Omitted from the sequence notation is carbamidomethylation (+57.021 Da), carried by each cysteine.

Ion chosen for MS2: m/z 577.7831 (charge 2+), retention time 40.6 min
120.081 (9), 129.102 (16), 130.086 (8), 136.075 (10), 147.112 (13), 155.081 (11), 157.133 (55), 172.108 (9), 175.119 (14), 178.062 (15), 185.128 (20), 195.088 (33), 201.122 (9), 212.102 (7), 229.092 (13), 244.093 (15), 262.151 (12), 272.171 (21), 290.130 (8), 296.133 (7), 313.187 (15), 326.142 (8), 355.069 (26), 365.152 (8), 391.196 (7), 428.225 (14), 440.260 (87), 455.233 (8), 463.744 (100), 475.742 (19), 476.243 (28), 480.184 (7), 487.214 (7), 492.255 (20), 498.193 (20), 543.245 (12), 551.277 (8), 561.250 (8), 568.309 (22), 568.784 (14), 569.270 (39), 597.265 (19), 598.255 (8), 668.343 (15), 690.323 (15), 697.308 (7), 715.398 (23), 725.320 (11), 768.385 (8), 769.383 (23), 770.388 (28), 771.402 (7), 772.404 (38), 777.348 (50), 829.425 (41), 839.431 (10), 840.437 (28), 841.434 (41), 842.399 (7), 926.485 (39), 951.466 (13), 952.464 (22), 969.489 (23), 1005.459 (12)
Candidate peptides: {"GGGGPGGFQPAPR": "90%"}
Mods: none | Molecular formula: C50H75N17O15 | Error: -9.7 ppm | Bond coverage: 9 of 12 | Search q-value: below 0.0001
Fragment assignments: 120.081 imm(F), 155.081 GP internal, 175.119 y1, 212.102 GGP internal, 229.092 b4, 272.171 y2, 326.142 b5, 365.152 b6-H2O, 440.260 y4, 455.233 y9-NH3²⁺, 463.744 y9²⁺, 492.255 y10²⁺, 568.309 y5, 568.784 precursor-H2O²⁺, 569.270 precursor-NH3²⁺, 697.308 b9-H2O, 715.398 y6, 772.404 y7, 829.425 y8, 926.485 y9

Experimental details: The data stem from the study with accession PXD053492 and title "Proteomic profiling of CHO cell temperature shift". In terms of species, the sample is from Cricetulus griseus. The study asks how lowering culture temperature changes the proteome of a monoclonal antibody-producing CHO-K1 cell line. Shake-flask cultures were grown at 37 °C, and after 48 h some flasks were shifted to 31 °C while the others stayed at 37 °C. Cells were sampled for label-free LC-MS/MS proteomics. Recorded for this sample: strain: CHO-K1 (monoclonal antibody producing); material: cells; medium: SFM-II; treatment: temperature shift to 31 °C. Protease: trypsin. Acquired on Orbitrap Eclipse with HCD.